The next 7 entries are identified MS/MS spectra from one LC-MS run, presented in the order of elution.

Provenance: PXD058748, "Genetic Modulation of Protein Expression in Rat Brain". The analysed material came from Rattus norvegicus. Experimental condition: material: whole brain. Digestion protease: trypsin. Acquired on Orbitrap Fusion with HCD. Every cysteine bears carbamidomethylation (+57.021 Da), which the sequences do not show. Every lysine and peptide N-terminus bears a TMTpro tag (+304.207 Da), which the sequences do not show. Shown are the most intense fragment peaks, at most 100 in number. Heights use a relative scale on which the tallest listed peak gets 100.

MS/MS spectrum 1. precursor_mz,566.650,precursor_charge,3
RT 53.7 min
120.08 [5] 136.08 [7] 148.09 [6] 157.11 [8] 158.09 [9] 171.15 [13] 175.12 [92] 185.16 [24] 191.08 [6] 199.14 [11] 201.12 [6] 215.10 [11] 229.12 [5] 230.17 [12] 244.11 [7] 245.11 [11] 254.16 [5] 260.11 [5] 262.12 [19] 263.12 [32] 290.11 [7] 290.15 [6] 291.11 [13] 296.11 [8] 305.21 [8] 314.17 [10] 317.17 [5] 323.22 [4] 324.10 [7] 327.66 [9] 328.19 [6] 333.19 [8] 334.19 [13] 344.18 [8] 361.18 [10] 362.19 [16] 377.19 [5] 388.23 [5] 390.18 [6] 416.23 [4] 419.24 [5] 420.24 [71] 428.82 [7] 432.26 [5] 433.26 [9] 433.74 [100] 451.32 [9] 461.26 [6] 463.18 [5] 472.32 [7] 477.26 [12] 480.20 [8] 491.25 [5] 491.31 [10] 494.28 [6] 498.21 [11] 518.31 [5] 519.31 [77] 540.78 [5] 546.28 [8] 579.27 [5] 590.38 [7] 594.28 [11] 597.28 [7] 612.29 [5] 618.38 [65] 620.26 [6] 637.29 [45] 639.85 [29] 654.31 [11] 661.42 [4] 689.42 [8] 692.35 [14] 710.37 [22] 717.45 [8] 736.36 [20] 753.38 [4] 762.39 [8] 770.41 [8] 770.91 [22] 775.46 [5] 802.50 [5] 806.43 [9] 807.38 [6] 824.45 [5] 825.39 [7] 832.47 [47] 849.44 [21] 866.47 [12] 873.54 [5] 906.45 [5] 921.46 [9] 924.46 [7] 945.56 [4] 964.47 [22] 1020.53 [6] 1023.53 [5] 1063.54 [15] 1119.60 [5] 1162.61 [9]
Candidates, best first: {"DVVVDLVCYRR": "99%"}
Peaks accounted for: imm. Y 136.08, y1-H2O 157.11, y1-NH3 158.09, int(VV-CO) 171.15, y1 175.12, int(VV) 199.14, int(DL-CO) 201.12, int(VD) 215.10, int(DL) 229.12, int(VC) 260.11, int(CY-CO) 296.11, cleaved tag 305.21, int(VVD) 314.17, int(CY) 324.10, y4^2 327.66, int(VDL) 328.19, y5^2 377.19, b1 420.24, y6^2 433.74, y3-NH3 477.26, int(CYR) 480.20, y7^2 491.25, a2 491.31, y3 494.28, b2 519.31, y8^2 540.78, int(VCYR) 579.27, a3 590.38, b3 618.38, y4-NH3 637.29, y10^2 639.85, y4 654.31, b4 717.45, y5-NH3 736.36, y5 753.38, b5 832.47, y6-NH3 849.44, y6 866.47, b6 945.56, y7-NH3 964.47, y8-NH3 1063.54, y9-NH3 1162.61

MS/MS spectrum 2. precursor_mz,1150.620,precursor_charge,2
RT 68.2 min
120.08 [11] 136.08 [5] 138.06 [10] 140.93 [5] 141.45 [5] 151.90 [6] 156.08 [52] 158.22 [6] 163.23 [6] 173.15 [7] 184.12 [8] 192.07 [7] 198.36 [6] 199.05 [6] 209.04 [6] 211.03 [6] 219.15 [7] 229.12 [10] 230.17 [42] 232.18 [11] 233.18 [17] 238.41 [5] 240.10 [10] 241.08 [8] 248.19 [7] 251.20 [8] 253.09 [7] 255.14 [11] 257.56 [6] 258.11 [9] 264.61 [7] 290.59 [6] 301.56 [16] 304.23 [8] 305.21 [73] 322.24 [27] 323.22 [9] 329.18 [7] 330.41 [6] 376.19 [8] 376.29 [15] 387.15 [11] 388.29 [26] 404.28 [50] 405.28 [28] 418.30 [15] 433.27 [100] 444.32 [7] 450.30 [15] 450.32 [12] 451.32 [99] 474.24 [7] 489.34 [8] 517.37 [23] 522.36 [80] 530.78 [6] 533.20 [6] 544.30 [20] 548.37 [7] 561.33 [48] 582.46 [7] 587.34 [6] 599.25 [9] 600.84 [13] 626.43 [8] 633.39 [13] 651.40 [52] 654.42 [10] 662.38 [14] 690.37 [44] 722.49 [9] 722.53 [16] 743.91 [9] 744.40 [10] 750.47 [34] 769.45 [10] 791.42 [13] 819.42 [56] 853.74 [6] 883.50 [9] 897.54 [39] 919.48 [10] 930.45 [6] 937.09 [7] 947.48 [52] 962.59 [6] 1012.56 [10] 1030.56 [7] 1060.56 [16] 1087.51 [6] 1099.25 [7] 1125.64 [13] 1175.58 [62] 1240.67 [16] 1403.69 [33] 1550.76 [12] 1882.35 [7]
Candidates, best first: {"QQEEQLDLDFVEAK": "99%"}
Peaks accounted for: imm. F 120.08, int(LD) 229.12, int(QE-H2O) 240.10, int(QE) 258.11, cleaved tag 305.21, int(LDF) 376.19, int(QEE) 387.15, a1 405.28, b1 433.27, y1 451.32, y2 522.36, b2 561.33, y3-H2O 633.39, y3 651.40, a3 662.38, b3 690.37, y4 750.47, a4 791.42, b4 819.42, y5 897.54, a5 919.48, b5-NH3 930.45, b5 947.48, y6 1012.56, b6 1060.56, y7 1125.64, b7 1175.58, y8 1240.67, b9 1403.69, b10 1550.76

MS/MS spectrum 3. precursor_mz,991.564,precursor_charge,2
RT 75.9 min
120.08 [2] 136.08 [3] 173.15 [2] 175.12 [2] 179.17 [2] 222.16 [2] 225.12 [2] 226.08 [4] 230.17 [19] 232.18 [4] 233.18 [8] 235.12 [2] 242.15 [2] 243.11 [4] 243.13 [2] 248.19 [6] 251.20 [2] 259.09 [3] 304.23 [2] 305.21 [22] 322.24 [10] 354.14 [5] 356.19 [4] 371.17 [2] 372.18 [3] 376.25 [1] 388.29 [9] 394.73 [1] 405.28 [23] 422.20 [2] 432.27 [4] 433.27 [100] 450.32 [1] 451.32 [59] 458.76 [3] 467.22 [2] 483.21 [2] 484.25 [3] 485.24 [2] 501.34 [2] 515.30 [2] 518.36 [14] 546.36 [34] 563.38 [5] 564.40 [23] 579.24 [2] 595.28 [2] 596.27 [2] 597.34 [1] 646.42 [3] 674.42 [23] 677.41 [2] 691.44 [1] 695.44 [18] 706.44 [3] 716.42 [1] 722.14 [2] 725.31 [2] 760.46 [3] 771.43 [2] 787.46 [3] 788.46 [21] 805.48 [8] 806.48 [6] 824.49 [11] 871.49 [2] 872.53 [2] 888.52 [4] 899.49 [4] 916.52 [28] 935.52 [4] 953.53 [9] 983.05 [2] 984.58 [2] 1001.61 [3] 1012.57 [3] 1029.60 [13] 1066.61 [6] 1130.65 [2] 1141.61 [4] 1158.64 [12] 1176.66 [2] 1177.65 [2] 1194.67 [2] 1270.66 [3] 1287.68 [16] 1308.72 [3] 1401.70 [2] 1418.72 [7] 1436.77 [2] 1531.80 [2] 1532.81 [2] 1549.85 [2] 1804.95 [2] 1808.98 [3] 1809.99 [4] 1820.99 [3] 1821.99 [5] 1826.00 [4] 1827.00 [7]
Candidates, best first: {"QIQNQLEEMLK": "99%"}
Peaks accounted for: int(LE-H2O) 225.12, int(IQ) 242.15, int(QN) 243.11, int(LE) 243.13, int(EE) 259.09, cleaved tag 305.21, int(IQN) 356.19, int(QNQ) 371.17, int(LEE) 372.18, a1 405.28, b1 433.27, y1 451.32, int(IQNQ) 484.25, int(NQLE) 485.24, a2 518.36, b2 546.36, y2 564.40, a3 646.42, b3 674.42, y3 695.44, a4 760.46, b4-NH3 771.43, b4 788.46, y4-H2O 806.48, y4 824.49, a5 888.52, b5-NH3 899.49, b5 916.52, y5-H2O 935.52, y5 953.53, prec-NH3^2 983.05, a6 1001.61, b6-NH3 1012.57, b6 1029.60, y6 1066.61, a7 1130.65, b7-NH3 1141.61, b7 1158.64, y7-H2O 1176.66, y7-NH3 1177.65, y7 1194.67, b8-NH3 1270.66, b8 1287.68, y8 1308.72, b9-NH3 1401.70, b9 1418.72, y9 1436.77, b10 1531.80, b10 M+1 1532.81, y10 1549.85

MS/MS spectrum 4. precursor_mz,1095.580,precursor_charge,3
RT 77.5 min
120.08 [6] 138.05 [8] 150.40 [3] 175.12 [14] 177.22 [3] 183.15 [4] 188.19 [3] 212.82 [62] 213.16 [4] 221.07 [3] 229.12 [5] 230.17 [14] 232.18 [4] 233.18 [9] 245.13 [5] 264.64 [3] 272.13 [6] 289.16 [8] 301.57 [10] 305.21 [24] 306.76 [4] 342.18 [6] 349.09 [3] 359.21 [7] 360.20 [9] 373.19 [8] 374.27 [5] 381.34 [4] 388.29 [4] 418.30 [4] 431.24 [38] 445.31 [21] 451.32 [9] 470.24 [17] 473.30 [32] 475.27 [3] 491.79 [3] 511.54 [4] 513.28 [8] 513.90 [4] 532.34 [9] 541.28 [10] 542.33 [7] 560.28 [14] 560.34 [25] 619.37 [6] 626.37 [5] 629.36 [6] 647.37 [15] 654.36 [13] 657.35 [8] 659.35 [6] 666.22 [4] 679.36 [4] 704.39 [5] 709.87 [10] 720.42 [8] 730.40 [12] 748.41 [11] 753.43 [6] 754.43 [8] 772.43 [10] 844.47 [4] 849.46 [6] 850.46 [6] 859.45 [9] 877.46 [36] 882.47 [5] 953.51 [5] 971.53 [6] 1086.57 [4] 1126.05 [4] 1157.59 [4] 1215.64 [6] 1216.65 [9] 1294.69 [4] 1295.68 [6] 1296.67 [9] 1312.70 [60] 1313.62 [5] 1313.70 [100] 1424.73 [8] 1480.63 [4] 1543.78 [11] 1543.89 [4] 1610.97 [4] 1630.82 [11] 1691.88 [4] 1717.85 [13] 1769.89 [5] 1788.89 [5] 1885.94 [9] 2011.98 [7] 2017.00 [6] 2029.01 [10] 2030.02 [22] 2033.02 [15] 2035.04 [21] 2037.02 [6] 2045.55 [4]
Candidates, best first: {"ESELEALAPRPASSTEPPFQALVEAAGGR": "90%"}
Peaks accounted for: imm. F 120.08, y1 175.12, y3-NH3 272.13, y3 289.16, cleaved tag 305.21, int(PPF) 342.18, y4 360.20, int(PFQ) 373.19, y5 431.24, int(PPFQ) 470.24, int(PPFQA) 541.28, y6 560.28, int(PPFQAL) 654.36, y7 659.35, y8 772.43, y10-H2O 953.51, y10 971.53, b19^2 1157.59, y12 1215.64, y13-H2O 1294.69, y13-NH3 1295.68, y13-NH3 M+1 1296.67, y13 1312.70, y14-NH3 1424.73, y18-H2O 1769.89

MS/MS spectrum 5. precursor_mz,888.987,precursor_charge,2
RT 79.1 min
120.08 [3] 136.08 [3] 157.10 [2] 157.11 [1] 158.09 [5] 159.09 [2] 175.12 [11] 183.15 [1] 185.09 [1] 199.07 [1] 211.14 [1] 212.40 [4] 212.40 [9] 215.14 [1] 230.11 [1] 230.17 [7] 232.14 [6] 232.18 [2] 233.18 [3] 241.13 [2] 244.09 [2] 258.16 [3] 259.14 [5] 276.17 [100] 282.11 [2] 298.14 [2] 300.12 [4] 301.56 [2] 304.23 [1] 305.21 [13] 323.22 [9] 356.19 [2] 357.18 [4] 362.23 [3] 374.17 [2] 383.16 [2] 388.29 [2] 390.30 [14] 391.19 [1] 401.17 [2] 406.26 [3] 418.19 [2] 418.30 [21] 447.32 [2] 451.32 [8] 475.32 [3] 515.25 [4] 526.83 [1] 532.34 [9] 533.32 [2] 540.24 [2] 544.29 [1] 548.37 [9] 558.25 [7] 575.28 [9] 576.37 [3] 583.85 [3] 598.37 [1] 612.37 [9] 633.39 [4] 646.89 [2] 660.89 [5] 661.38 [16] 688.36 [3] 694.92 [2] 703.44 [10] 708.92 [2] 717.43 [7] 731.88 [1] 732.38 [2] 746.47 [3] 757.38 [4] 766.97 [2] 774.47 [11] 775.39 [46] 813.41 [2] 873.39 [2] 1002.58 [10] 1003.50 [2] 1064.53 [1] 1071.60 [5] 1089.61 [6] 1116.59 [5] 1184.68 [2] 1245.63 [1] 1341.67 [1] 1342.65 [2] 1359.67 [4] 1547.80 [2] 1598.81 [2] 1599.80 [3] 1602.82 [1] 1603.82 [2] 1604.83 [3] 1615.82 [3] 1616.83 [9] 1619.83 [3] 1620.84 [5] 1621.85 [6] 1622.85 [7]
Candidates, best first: {"INELLDSLPSDTR": "99%"}
Peaks accounted for: int(PS-CO) 157.10, y1-H2O 157.11, y1-NH3 158.09, y1 175.12, int(LP-CO) 183.15, int(PS) 185.09, int(LP) 211.14, int(NE) 244.09, y2-H2O 258.16, y2-NH3 259.14, y2 276.17, int(PSD-H2O) 282.11, int(PSD) 300.12, cleaved tag 305.21, int(NEL) 357.18, y3-NH3 374.17, a1 390.30, y3 391.19, int(PSDT) 401.17, b1 418.30, b2 532.34, y5-NH3 558.25, y5 575.28, a3 633.39, b3 661.38, y6 688.36, a4 746.47, y7-H2O 757.38, b4 774.47, y7 775.39, y8-NH3 873.39, b6 1002.58, y9 1003.50, b7-H2O 1071.60, b7 1089.61, y10 1116.59, b8-H2O 1184.68, y11 1245.63, y12-H2O 1341.67, y12-NH3 1342.65, y12 1359.67

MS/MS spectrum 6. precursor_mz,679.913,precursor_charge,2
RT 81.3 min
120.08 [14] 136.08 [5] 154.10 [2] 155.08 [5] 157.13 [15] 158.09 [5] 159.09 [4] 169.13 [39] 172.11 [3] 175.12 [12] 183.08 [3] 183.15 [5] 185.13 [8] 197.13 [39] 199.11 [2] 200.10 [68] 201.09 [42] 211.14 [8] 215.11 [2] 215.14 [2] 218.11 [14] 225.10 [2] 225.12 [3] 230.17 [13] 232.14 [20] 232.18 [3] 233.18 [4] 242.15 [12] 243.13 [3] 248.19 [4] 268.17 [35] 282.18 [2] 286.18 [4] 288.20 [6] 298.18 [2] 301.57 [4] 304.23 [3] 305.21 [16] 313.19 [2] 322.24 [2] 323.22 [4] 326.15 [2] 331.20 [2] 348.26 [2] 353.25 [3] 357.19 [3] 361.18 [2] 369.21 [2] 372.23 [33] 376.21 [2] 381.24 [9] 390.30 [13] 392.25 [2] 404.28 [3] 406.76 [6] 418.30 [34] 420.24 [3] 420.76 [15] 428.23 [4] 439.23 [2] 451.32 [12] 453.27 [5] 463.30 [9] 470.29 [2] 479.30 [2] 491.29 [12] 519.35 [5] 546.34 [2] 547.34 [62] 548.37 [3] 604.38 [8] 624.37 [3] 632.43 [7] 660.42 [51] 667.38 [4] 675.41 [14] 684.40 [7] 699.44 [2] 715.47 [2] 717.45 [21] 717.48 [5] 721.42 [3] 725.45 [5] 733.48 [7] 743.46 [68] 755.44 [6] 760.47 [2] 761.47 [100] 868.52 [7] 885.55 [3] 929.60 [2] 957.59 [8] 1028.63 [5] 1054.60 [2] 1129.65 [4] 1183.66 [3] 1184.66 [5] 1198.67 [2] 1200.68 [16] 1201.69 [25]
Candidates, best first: {"WLAPLLEGR": "90%"}
Peaks accounted for: y1-NH3 158.09, imm. W 159.09, y1 175.12, y2-NH3 215.11, y2 232.14, cleaved tag 305.21, y3 361.18, a1 463.30, b1 491.29, b2 604.38, y6-NH3 667.38, b3 675.41, y6 684.40, y7 755.44, y8 868.52, b5 885.55

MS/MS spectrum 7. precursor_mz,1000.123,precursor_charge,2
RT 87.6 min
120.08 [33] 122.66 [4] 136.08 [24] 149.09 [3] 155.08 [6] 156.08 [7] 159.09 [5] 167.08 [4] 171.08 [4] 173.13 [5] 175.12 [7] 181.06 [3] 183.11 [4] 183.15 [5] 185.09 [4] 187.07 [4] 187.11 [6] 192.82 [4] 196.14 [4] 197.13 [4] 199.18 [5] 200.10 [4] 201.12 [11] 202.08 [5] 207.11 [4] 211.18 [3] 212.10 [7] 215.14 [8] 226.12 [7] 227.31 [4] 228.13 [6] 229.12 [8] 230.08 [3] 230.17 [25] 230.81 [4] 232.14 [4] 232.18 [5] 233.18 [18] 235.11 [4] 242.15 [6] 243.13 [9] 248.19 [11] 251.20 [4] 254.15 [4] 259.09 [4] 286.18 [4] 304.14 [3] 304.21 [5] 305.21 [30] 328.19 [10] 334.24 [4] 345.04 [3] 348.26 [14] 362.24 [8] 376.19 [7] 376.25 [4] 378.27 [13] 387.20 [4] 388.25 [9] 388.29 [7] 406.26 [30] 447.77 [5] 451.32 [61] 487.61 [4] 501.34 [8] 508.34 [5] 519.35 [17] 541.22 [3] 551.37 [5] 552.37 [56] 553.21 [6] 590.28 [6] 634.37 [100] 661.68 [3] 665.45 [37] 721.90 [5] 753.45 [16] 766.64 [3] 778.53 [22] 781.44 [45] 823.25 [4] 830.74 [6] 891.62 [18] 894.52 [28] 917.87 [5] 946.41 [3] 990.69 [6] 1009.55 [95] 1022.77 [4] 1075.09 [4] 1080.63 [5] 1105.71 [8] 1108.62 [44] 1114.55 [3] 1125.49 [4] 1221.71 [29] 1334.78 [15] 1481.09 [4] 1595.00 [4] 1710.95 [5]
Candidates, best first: {"TLDFIDVLLLTK": "99%"}
Peaks accounted for: imm. F 120.08, int(LT-H2O) 197.13, int(LD-CO) 201.12, int(LT) 215.14, int(LD) 229.12, cleaved tag 305.21, int(IDV) 328.19, int(LDF) 376.19, a1 378.27, b1 406.26, y1 451.32, b2-H2O 501.34, b2 519.35, y2 552.37, b3 634.37, y3 665.45, a4 753.45, y4 778.53, b4 781.44, y5 891.62, b5 894.52, y6 990.69, b6 1009.55, a7 1080.63, y7 1105.71, b7 1108.62, b8 1221.71, b9 1334.78